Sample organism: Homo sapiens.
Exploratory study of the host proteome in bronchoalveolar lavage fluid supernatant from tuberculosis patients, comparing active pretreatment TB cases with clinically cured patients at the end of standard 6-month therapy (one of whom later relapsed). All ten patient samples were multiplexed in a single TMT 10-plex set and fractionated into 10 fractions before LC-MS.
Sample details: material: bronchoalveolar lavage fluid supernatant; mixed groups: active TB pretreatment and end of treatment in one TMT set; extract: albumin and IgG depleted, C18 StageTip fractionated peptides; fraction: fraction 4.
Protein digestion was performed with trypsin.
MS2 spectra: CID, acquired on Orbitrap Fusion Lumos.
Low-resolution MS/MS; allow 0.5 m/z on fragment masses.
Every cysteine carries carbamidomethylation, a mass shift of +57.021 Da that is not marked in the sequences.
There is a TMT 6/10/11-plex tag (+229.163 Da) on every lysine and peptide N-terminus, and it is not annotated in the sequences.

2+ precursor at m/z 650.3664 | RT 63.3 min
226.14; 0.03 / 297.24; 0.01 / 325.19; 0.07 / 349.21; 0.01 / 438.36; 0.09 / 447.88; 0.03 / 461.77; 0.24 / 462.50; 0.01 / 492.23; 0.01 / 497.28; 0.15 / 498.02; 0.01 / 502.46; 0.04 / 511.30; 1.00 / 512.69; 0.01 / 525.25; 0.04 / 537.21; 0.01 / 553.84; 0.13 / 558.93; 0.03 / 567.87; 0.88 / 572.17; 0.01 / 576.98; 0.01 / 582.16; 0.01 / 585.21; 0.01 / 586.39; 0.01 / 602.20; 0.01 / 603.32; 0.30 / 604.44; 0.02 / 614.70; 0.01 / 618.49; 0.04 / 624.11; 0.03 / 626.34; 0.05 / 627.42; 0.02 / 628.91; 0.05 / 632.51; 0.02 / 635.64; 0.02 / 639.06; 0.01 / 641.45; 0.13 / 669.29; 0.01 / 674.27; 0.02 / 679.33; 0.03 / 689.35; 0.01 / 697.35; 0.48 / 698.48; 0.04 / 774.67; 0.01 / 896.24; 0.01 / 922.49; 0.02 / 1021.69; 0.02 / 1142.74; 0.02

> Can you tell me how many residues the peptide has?
The peptide has 10 residues.

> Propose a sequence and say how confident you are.
ASHTAPQVLF
Certainty: confident

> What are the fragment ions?
m/z 447.88: y8-18(2+)
m/z 461.77: b7(2+)
m/z 497.28: a3
m/z 511.30: b8(2+)
m/z 525.25: b3
m/z 567.87: b9(2+)
m/z 603.32: y5
m/z 604.44: y5 13C
m/z 626.34: b4
m/z 627.42: b4 13C
m/z 641.45: parent-18(2+)
m/z 679.33: b5-18
m/z 697.35: b5
m/z 698.48: b5 13C
m/z 922.49: b7
m/z 1021.69: b8

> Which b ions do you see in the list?
b3, b4, b5, b7, b8 and b9.

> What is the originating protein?
Actin-related protein 2/3 complex subunit 2 (ARPC2, O15144), residues 191 to 200.

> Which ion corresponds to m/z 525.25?
The ion b3 gives the peak at m/z 525.25; it corresponds to the first 3 residues (ASH), charge 1+.

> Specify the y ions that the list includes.
y5.